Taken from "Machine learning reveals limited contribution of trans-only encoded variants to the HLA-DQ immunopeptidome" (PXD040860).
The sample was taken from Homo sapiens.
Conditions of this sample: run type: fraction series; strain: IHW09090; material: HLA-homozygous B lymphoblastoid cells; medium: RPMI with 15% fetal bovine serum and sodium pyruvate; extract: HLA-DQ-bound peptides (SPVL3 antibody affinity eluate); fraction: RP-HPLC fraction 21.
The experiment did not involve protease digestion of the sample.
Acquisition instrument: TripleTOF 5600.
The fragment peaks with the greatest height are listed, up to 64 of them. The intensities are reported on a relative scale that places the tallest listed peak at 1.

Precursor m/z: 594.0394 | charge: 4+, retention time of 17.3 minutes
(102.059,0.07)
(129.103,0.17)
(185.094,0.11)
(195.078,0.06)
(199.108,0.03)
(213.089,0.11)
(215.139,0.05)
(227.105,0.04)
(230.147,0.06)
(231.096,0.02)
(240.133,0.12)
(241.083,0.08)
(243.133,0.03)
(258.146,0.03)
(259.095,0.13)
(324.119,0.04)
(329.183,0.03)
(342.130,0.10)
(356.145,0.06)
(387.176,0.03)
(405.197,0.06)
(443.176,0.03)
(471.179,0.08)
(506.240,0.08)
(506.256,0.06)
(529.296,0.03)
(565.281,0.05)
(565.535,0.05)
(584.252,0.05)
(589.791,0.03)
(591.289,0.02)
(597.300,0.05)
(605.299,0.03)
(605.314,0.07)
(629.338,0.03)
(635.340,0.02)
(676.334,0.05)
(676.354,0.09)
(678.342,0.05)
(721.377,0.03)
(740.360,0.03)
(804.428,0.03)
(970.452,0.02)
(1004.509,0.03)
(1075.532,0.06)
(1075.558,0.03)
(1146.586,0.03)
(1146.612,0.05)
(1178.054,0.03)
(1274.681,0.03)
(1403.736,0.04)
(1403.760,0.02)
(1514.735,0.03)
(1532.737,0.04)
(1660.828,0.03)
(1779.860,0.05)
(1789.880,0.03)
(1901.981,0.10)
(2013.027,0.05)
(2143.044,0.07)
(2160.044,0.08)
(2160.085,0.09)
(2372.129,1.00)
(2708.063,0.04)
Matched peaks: 185.094 a2, 195.078 b2-H2O, 213.089 b2, 259.095 y2-H2O, 324.119 b3-H2O, 329.183 internal-AEK, 342.130 b3, 356.145 internal-PEE, 405.197 y3, 443.176 a4, 471.179 b4, 506.240 y4, 565.281 y11-NH3^2, 584.252 b5, 589.791 prec-NH3^4, 597.300 y16^3, 605.314 y5, 676.354 y6, 970.452 b8, 1004.509 y9, 1075.558 y10, 1146.612 y11, 1274.681 y12, 1514.735 y14-H2O, 1532.737 y14, 1660.828 y15, 1789.880 y16, 2143.044 y19-H2O
Best match: DPEEIEKEEQAAAEKAVTKEE
Estimated probability: 99%
Modified residues: none; Elemental formula: C99H161N25O42; Explained intensity: 37%; Bond coverage: 15 of 20; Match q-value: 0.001; Measured neutral mass: 2372.128 Da; Residues the ladder does not order: D1-P2, A13-K15, K19-E21